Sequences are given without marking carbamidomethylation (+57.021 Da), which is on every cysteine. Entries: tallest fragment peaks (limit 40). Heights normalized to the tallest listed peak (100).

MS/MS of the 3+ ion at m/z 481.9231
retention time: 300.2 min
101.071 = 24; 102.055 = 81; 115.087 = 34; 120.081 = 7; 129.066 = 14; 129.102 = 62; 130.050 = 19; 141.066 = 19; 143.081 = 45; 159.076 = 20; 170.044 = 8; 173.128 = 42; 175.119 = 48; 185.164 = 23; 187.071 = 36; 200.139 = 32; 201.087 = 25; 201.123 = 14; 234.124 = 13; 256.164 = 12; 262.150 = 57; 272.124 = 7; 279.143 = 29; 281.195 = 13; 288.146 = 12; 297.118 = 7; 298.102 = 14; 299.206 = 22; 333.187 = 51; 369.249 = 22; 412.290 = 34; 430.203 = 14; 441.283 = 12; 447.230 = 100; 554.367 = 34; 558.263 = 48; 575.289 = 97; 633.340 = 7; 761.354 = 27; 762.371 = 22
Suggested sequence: AKVIAAEGEQNASR (prob. 99%)
Modified residues: none; Error: -0.2 ppm; Source protein: Band 7 domain-containing protein (TRIADDRAFT_63487, B3RKW0); Protein positions: 223-236; Stretches of unproven order: A1-K2, G8-E9
Peak labels: y1 at 175.119, y2 at 262.150, y3 at 333.187, y4 at 447.230, y5 at 575.289, y5^2 at 288.146, y7 at 761.354, b2 at 200.139, b3 at 299.206, b4 at 412.290, b6 at 554.367, y4-NH3 at 430.203, y5-NH3 at 558.263, y5-H2O^2 at 279.143, b3-H2O at 281.195, int AA-CO at 115.087, int AS-H2O at 141.066, int AA at 143.081, int AS at 159.076, int EG at 187.071, int AE at 201.087, int IAA at 256.164, int AAE at 272.124, Imm-Q at 101.071, Imm-E at 102.055

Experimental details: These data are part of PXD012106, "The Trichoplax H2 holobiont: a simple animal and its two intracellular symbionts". Sample from Trichoplax sp. H2. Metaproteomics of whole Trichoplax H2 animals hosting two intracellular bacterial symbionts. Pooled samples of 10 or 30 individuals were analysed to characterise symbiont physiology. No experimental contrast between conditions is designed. The sample: material: whole animals. Protease for the digest: trypsin. Run on Q Exactive, fragmented with HCD.